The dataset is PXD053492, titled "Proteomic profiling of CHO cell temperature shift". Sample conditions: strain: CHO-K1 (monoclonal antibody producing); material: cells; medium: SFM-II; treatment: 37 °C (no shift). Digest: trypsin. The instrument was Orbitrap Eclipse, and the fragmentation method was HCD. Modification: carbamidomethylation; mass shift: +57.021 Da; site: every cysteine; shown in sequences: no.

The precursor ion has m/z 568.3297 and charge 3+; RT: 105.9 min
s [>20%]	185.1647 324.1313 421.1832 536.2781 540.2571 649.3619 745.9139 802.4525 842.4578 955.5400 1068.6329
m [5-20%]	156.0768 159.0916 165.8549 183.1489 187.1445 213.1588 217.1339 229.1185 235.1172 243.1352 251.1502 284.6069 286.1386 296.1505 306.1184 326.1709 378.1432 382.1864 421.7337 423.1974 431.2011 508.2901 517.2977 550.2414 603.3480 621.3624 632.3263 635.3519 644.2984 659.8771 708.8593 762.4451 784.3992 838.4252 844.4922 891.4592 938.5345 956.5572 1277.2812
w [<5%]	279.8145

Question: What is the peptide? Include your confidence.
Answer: {"VLGDLHLLPLDLQEK": 0.99}

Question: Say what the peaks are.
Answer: 185.1647 = a2+, 213.1588 = b2+, 286.1386 = internal LGD, 326.1709 = internal PLD, 421.7337 = y7++, 423.1974 = internal GDLH, 517.2977 = y4+, 603.3480 = y10++, 632.3263 = y5+, 635.3519 = b6+, 659.8771 = y11++, 745.9139 = y13++, 802.4525 = y14++, 842.4578 = y7+, 938.5345 = y8-NH3+, 955.5400 = y8+, 1068.6329 = y9+

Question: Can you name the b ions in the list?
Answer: b2 and b6.

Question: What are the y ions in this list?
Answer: y4, y5, y7, y8, y9, y10, y11, y13 and y14.

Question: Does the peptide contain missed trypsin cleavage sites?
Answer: None were missed.

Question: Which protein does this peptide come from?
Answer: Alkyl transferase (Dhdds, A0A061IHF3), residues 120 to 134 (not unique: other genes encoding it, 1).